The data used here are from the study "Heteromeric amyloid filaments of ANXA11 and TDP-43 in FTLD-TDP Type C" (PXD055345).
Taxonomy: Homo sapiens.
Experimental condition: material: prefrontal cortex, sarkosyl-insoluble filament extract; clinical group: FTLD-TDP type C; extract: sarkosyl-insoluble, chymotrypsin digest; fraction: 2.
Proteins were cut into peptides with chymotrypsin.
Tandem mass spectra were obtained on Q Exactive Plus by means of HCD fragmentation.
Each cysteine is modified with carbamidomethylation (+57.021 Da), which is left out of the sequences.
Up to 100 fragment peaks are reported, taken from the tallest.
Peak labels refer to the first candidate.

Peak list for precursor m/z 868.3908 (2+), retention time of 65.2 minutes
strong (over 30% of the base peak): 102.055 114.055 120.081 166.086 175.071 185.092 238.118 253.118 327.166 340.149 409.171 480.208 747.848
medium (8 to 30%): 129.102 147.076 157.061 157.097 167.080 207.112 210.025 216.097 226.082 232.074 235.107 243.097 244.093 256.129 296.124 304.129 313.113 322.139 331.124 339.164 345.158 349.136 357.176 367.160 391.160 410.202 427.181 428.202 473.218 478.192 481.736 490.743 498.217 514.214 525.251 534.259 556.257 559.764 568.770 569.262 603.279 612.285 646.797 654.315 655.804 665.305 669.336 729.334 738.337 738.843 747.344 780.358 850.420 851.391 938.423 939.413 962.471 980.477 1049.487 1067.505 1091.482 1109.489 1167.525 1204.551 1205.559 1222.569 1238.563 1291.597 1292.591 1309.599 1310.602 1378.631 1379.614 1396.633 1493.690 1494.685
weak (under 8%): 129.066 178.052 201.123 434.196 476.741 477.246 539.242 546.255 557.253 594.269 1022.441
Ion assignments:
166.086  y1 +F
253.118  y2 +S
514.214  y5 +SSS
851.391  y8 +HSI
938.423  y9 +S
1167.525  y11 +TQ
1238.563  y12 +A
1493.690  y15 +PSA
747.344  y15++
114.055  b1 +[Acetyl]-A
243.097  b2 +E
340.149  b3 +P
427.181  b4 +S
498.217  b5 +A
569.262  b6 +A
1022.441  b10
1109.489  b11 +S
1222.569  b12 +I
1309.599  b13 +S
1396.633  b14 +S
235.107  y2-H2O
738.337  y15-H2O++
322.139  b3-H2O
409.171  b4-H2O
480.208  b5-H2O
780.358  b8-H2O
1091.482  b11-H2O
1204.551  b12-H2O
603.279  b12-NH3++
1291.597  b13-H2O
646.797  b13-NH3++
1378.631  b14-H2O
1379.614  b14-NH3
147.076  int. SS-CO
157.061  int. SS-H2O
157.097  int. PS-CO
167.080  int. PS-H2O
175.071  int. SS
185.092  int. PS
201.123  int. SI
216.097  int. QS
238.118  int. PSA-H2O
256.129  int. PSA
327.166  int. PSAA
349.136  int. SSSS
102.055  immonium E
120.081  immonium F
738.843  y15-H2O++ isotope
747.848  y15++ isotope
1205.559  b12-H2O isotope
1292.591  b13-H2O isotope
1310.602  b13 isotope
1494.685  y15 isotope
Suggested sequence: [Acetyl]-AEPSAATQSHSISSSSF
Probability correct: 0.99
Formula: C72H110N20O30
Monoisotopic mass: 1734.7697 Da
Precursor mass error: -1.5 ppm
Explained intensity: 70%
Backbone bonds with an ion: 15 of 16
From protein: Reticulon-3 (RTN3, O95197)
Protein positions: 2-18
Species: Homo sapiens
Residues whose order the peaks leave open: T7-Q8